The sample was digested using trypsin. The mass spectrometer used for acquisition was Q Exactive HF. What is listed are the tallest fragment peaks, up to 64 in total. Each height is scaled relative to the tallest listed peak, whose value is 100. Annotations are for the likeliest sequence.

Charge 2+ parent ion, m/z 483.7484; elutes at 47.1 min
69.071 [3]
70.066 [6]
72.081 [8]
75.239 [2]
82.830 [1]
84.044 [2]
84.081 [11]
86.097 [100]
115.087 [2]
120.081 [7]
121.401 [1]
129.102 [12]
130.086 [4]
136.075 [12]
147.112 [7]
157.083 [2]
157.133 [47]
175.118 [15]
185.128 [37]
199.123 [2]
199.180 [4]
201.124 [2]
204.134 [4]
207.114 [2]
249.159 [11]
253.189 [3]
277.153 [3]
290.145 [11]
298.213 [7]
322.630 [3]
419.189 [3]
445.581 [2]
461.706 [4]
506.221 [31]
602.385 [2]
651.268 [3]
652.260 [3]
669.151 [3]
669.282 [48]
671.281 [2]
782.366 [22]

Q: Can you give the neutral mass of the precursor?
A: That works out to 965.482 Da: (m/z − 1.00728) × 2.

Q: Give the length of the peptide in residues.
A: Peptide length = 8 residues.

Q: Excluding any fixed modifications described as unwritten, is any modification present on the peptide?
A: Modifications to report: none.

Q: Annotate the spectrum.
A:
84.044,E-H2O immonium
86.097,L/I immonium
136.075,Y immonium
157.133,a2
175.118,y1
185.128,b2
249.159,int(IY-CO)
277.153,int(IY)
290.145,y2
298.213,b3
419.189,y3
506.221,y4
651.268,y5-H2O
652.260,y5-NH3
669.282,y5
782.366,y6

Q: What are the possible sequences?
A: ALIYSEDR (confidence 0.99)

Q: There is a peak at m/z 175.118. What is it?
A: m/z 175.118 is labelled y1, which refers to the last residue (R), charge 1+.

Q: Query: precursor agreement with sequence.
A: Compared with the calculated m/z (483.7482), the error amounts to +0.5 ppm.

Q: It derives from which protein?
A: Enoyl-CoA hydratase/3-hydroxyacyl-CoA dehydrogenase (BATR1942_14340, A0ABM5M0Z0), residues 348 to 355.